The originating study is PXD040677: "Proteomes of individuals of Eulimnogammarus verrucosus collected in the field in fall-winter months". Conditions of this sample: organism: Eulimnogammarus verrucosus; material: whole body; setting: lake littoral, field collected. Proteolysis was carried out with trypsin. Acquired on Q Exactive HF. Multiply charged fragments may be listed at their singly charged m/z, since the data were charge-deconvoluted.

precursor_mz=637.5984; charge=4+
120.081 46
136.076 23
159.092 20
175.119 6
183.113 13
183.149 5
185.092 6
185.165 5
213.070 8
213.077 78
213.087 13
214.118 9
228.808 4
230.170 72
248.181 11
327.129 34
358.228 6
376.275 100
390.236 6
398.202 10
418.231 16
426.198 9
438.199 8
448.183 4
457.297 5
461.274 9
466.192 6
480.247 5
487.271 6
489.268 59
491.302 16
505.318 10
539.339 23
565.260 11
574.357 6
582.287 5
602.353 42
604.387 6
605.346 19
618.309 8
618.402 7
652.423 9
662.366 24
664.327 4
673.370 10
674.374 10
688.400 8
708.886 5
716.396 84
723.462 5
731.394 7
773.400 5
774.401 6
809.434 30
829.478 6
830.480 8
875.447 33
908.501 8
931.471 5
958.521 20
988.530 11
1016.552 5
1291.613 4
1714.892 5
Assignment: [+229.1629]-GMALNLEPDNVGVVVFGNDK[+229.1629] picked at isotope +1 (98%)
Modified residues: a TMT 6/10/11-plex tag on the N-terminus and a TMT 6/10/11-plex tag on K20
Elemental formula: C107[13C]8H186N26[15N]2O34S
Calculated mass: 2545.3616 Da
Backbone bonds with an ion: 12 of 19
Residues whose order the peaks leave open: G1-M2, P8-V14
Peak annotations: imm F (120.081), int PD-CO (185.092), int PD (213.087), int NV (214.118), cleaved tag (230.170), int PDN (327.129), y1 (376.275), a2 (390.236), b2 (418.231), int PDNV (426.198), a3 (461.274), b3 (489.268), y2 (491.302), a4 (574.357), int PDNVGV (582.287), b4 (602.353), y3 (605.346), y4 (662.366), a5 (688.400), b5 (716.396), y5 (809.434), b6 (829.478), b6 M+1 (830.480), y6 (908.501), b7 (958.521)